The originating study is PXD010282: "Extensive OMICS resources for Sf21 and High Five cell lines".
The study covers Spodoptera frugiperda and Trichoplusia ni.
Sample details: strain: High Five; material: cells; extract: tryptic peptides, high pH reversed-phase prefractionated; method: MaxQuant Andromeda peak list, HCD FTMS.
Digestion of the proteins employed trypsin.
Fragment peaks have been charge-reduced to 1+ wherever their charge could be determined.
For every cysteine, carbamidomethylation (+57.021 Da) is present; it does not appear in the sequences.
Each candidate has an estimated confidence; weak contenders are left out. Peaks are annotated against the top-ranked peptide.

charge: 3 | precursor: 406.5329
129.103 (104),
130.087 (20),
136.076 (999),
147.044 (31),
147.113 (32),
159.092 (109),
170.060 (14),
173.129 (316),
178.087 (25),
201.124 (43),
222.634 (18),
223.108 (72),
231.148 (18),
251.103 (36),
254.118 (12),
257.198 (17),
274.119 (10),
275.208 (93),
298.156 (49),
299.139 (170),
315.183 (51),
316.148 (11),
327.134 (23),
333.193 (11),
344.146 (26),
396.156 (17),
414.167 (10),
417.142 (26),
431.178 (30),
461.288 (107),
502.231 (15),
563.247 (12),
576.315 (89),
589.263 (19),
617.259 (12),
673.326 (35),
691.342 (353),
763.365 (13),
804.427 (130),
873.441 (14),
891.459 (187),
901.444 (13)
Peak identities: 129.10 y1-H2O+; 130.09 y1-NH3+; 136.08 immonium Y; 147.11 y1+; 159.09 immonium W; 173.13 int. SI-CO; 201.12 int. SI; 222.63 y3-NH3++; 223.11 int. YS-CO; 231.15 y3++; 251.10 int. YS; 257.20 y2-H2O+; 275.21 y2+; 299.14 a2+; 315.18 int. WK; 327.13 b2+; 344.15 int. IDD; 396.16 b3-H2O+; 414.17 b3+; 417.14 int. DDW; 431.18 int. SIDD; 461.29 y3+; 576.32 y4+; 673.33 y5-H2O+; 691.34 y5+; 804.43 y6+; 873.44 y7-H2O+; 891.46 y7+
ID: YYSIDDWKK, near certain, 99%
Mods: none; Chemical formula: C58H80N12O17; Calculated mass: 1216.5764 Da; Bonds covered: 7 of 8; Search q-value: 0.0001; From protein: GMP reductase (LOC113494314, A0A7E5VJD3); Protein positions: 79-87; Organism: Trichoplusia ni; Residues whose order the peaks leave open: none